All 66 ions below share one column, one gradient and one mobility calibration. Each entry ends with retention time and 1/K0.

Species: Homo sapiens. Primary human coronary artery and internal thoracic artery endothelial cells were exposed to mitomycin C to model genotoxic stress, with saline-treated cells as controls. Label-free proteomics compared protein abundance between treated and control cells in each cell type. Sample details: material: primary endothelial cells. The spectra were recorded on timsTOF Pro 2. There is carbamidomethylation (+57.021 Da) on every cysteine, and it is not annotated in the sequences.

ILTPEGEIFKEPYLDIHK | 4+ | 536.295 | 45.5 min | 0.823
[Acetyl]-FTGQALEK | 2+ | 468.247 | 17.9 min | 0.797
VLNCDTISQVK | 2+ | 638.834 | 18.8 min | 0.927
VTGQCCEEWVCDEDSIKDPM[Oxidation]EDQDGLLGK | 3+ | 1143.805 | 36.3 min | 1.063
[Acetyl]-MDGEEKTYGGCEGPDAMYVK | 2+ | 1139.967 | 28.6 min | 1.200
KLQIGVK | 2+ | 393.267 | 12.4 min | 0.737
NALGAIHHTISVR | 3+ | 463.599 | 18.7 min | 0.827
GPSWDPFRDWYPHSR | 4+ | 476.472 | 45.8 min | 0.786
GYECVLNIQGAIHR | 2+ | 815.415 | 34.9 min | 1.109
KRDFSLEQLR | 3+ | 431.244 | 19.3 min | 0.767
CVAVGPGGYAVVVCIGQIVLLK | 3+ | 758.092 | 62.5 min | 1.014
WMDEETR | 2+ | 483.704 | 12.1 min | 0.820
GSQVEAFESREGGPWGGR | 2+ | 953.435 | 30.5 min | 1.105
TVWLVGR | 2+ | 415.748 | 29.8 min | 0.772
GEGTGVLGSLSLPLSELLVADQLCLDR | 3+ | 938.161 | 63.9 min | 1.016
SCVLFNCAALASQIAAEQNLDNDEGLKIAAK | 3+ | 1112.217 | 54.8 min | 1.159
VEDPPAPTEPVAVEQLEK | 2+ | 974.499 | 34.0 min | 1.128
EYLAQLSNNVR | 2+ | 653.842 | 25.3 min | 0.954
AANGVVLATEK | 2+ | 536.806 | 14.8 min | 0.875
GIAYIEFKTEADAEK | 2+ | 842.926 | 30.2 min | 1.085
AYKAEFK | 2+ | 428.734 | 8.4 min | 0.779
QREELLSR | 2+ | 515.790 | 10.1 min | 0.873
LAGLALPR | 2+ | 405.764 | 31.5 min | 0.761
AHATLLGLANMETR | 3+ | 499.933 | 35.3 min | 0.738
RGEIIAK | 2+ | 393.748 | 7.2 min | 0.810
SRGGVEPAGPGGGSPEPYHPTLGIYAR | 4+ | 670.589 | 28.7 min | 0.941
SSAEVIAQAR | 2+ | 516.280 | 11.5 min | 0.833
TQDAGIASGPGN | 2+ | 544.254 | 10.3 min | 0.840
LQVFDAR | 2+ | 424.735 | 21.4 min | 0.779
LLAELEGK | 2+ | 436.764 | 22.3 min | 0.769
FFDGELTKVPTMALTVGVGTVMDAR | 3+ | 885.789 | 60.8 min | 1.133
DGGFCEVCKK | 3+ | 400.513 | 9.9 min | 0.712
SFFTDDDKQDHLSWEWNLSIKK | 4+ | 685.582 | 48.2 min | 0.905
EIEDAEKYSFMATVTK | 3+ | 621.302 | 34.0 min | 0.871
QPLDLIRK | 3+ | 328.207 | 12.3 min | 0.674
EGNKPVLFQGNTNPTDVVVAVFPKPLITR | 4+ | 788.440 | 57.9 min | 0.999
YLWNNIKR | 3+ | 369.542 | 23.8 min | 0.706
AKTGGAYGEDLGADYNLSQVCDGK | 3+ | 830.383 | 28.7 min | 0.928
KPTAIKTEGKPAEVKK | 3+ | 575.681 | 6.1 min | 0.843
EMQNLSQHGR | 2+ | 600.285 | 7.1 min | 0.889
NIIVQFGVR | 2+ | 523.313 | 38.1 min | 0.825
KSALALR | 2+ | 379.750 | 10.3 min | 0.749
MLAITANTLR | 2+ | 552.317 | 32.3 min | 0.877
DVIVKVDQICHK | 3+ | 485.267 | 20.4 min | 0.750
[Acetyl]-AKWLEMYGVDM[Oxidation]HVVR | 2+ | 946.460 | 52.6 min | 1.168
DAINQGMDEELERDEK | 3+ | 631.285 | 20.8 min | 0.875
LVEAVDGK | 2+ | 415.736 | 10.5 min | 0.744
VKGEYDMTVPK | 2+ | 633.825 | 15.4 min | 0.931
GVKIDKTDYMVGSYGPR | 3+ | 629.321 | 23.0 min | 0.814
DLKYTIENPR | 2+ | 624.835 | 18.9 min | 0.930
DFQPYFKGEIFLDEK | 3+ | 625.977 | 49.5 min | 0.816
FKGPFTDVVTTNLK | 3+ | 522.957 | 38.4 min | 0.788
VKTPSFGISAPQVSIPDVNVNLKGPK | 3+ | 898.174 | 50.0 min | 1.053
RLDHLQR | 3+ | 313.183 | 6.6 min | 0.685
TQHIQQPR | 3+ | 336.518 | 6.1 min | 0.682
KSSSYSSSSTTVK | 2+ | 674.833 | 6.0 min | 0.952
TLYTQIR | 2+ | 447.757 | 16.9 min | 0.805
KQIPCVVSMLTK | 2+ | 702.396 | 34.9 min | 0.981
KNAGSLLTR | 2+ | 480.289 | 10.4 min | 0.830
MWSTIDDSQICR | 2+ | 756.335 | 28.7 min | 0.999
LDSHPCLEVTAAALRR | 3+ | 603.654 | 27.2 min | 0.907
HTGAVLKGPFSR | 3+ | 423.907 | 16.4 min | 0.776
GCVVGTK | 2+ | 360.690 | 6.7 min | 0.706
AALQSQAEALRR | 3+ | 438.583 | 13.1 min | 0.734
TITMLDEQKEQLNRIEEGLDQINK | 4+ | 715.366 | 50.3 min | 0.925
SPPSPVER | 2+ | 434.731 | 8.6 min | 0.775